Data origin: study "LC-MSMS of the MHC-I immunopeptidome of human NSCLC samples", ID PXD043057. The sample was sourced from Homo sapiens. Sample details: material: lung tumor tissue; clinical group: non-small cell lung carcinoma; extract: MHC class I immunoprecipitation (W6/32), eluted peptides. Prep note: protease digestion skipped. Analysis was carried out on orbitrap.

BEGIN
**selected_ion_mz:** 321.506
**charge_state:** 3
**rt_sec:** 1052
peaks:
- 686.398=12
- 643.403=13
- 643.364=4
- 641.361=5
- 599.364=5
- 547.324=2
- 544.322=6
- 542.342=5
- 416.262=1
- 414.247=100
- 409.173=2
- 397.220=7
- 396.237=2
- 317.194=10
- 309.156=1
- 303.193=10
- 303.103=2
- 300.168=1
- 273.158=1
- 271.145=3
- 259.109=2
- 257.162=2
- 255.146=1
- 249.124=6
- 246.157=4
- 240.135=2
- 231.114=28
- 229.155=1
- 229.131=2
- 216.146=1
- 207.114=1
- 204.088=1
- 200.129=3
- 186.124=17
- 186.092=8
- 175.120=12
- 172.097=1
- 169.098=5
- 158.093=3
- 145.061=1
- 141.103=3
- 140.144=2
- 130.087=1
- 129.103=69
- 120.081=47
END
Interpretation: EFSGKPAAR
Estimated confidence: 99%
Elemental formula: C42H67N13O13
Theoretical neutral mass: 961.4981 Da
Matched intensity: 60%
Neutral mass: 961.496 Da
Residues whose order the peaks leave open: E1-F2
Ions assigned: y1 (175.120); y2 (246.157); y3 (317.194); y4 (414.247); y5 (542.342); y6 (599.364); y7 (686.398); y1-NH3 (158.093); y2-NH3 (229.131); y3-NH3 (300.168); y4-H2O (396.237); y4-NH3 (397.220); b2-H2O (259.109); a2 (249.124); int. PA-CO (141.103); int. SG (145.061); int. PA (169.098); int. GK (186.124); int. PAA (240.135); int. SGK-H2O (255.146); int. SGK (273.158); imm(F) (120.081)